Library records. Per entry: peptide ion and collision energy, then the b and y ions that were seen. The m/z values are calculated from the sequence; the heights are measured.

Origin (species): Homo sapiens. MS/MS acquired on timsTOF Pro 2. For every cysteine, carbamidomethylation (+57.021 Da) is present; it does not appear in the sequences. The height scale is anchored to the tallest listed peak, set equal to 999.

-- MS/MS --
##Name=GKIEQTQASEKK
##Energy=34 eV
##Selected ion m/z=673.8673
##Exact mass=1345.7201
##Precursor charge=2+
1161.611 999 y10, 1072.527 766 b10, 1048.527 311 y9, 919.484 122 y8, 791.426 322 y7, 690.378 555 y6,
562.320 966 y5, 556.309 111 b5, 428.250 255 b4, 404.250 977 y3

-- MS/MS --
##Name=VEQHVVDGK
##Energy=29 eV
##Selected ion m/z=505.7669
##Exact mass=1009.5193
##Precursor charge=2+
911.458 313 y8, 807.400 313 b7, 782.416 698 y7, 654.357 361 y6, 593.304 831 b5, 517.298 409 y5,
494.236 301 b4, 418.230 999 y4, 357.177 710 b3, 319.161 626 y3

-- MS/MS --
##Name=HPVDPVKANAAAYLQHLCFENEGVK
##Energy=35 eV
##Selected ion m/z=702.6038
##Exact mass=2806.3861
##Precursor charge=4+
1360.631 139 y11, 1281.613 305 b23^2, 1180.097 291 y21^2, 1171.622 153 b12, 1131.570 139 y20^2, 1095.514 208 y9,
982.470 153 y17^2, 982.430 291 y8, 958.510 139 b9, 925.449 166 y16^2, 889.930 791 y15^2, 854.412 153 y14^2,
773.430 319 b7, 680.819 361 y11^2, 667.846 652 b13^2, 645.336 708 b6, 616.790 638 y10^2, 586.315 805 b12^2,
546.288 721 y5, 546.267 347 b5, 515.277 999 b10^2, 449.214 860 b4, 432.245 833 y4, 323.171 319 b6^2,
303.203 278 y3, 235.119 319 b2

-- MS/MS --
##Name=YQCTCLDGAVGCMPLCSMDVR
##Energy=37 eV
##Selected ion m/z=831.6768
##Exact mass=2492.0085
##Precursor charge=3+
1424.615 413 y12, 1385.528 67 b12, 1325.547 413 y11, 1268.525 73 y10, 1225.498 320 b11, 1168.476 226 b10,
1108.495 186 y9, 1069.408 226 b9, 998.371 273 b8, 977.454 999 y8, 970.911 146 y17^2, 941.349 146 b7,
880.402 173 y7, 767.317 386 y6, 713.238 380 b5, 607.287 280 y5, 554.751 433 y9^2, 553.208 146 b4,
520.255 166 y4, 489.231 480 y8^2, 452.160 213 b3, 389.214 320 y3, 384.162 226 y6^2, 292.129 340 b2,
274.187 340 y2

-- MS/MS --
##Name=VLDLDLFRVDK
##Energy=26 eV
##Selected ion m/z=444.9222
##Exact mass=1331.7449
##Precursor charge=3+
1120.600 307 y9, 892.489 369 y7, 777.462 323 y6, 664.378 999 y5, 593.827 154 b10^2, 560.803 200 y9^2,
517.309 830 y4, 446.748 891 y7^2, 328.187 200 b3

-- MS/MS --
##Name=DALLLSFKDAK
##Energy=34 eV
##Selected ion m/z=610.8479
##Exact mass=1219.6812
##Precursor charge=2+
808.456 306 y7, 695.372 546 y6, 608.340 480 y5, 526.324 719 b5, 461.272 879 y4, 413.239 559 b4,
300.155 999 b3, 218.150 293 y2

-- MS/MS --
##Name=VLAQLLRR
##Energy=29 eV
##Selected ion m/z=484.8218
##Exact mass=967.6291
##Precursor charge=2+
869.568 139 y7, 794.525 291 b7, 756.484 354 y6, 685.447 278 y5, 557.388 152 y4, 525.340 139 b5,
444.304 708 y3, 412.255 999 b4, 284.197 860 b3, 213.160 519 b2

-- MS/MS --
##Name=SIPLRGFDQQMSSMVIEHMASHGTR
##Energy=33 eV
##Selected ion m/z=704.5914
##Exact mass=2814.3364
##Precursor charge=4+
1368.651 144 y12, 1237.611 84 y11, 1142.595 96 b10, 1138.542 40 y10, 1025.458 144 y9, 1014.537 185 b9,
901.411 96 y16^2, 896.416 205 y8, 886.478 169 b8, 837.381 92 y15^2, 771.861 999 y14^2, 771.451 197 b7,
759.357 221 y7, 728.345 108 y13^2, 684.829 289 y12^2, 628.316 213 y6, 619.309 209 y11^2, 569.775 550 y10^2,
557.279 445 y5, 513.233 301 y9^2, 507.772 165 b9^2, 470.247 169 y4, 448.711 369 y8^2

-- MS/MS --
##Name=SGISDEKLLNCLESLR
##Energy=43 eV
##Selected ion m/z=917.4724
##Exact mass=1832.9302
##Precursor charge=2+
1374.741 655 y11, 1245.698 950 y10, 1117.603 966 y9, 1057.552 164 b10, 1004.519 901 y8, 943.509 999 b9,
891.435 213 y7, 830.425 213 b8, 777.392 688 y6, 589.246 622 b6, 504.278 164 y4, 460.204 164 b5,
375.235 524 y3

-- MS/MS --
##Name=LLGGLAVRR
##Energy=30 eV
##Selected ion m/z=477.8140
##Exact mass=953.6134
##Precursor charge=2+
841.537 85 y8, 780.509 319 b8, 728.453 999 y7, 671.431 145 y6, 624.408 179 b7, 614.410 213 y5,
501.326 302 y4, 430.288 98 y3, 341.218 102 b4, 284.197 111 b3, 227.175 383 b2

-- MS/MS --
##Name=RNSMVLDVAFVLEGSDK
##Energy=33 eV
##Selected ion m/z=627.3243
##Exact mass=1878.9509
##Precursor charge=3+
1133.577 844 b10, 1064.562 398 y10, 986.509 107 b9, 965.494 504 y9, 915.472 97 b8, 894.457 776 y8,
816.403 398 b7, 747.388 223 y7, 701.376 213 b6, 648.320 854 y6, 590.298 640 y11^2, 588.292 805 b5,
535.236 116 y5, 493.758 97 b9^2, 489.224 126 b4, 458.239 747 b8^2, 406.193 669 y4, 351.192 999 b6^2,
349.172 378 y3

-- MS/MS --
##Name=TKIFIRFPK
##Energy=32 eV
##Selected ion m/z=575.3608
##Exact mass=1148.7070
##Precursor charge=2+
920.572 999 y7, 807.488 510 y6, 759.488 541 b6, 660.419 531 y5, 603.386 114 b5, 547.335 635 y4,
490.302 437 b4, 391.234 833 y3, 343.234 427 b3, 244.166 614 y2